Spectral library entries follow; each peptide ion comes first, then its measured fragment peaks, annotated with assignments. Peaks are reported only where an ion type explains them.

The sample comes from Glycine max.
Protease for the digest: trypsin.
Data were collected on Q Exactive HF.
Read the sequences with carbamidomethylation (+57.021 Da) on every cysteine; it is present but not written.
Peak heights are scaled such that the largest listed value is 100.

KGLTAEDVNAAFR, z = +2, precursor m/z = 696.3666
120.08 [77] [imm. F] 175.12 [100] [y(1)] 257.12 [65] [int NAA] 299.21 [26] [b(3)] 677.36 [44] [y(6)] 715.36 [83] [b(7)] 792.39 [29] [y(7)] 921.44 [34] [y(8)] 992.47 [49] [y(9)] 1093.53 [55] [y(10)]
1263.62 [48] [y(12)]
Probability: 99%

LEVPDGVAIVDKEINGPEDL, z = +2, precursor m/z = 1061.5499
155.08 [5] [int GP] 213.09 [18] [int PD] 215.14 [35] [a(2)] 227.10 [22] [int PE] 243.13 [100] [b(2)] 270.11 [42] [int PDG] 284.12 [7] [int GPE] 342.13 [14] [int PED] 342.20 [6] [b(3)] 369.18 [32] [int VPDG]
399.15 [14] [int GPED] 473.23 [28] [y(4)] 530.24 [23] [y(5)] 611.31 [6] [b(6)] 644.29 [12] [y(6)] 1129.54 [12] [y(10)] 1211.59 [5] [y(11)-17] 1228.61 [26] [y(11)] 1341.69 [6] [y(12)] 1342.70 [6] [y(12)+i]
1412.73 [20] [y(13)] 1413.73 [20] [y(13)+i] 1780.87 [14] [y(17)]
Probability: 99%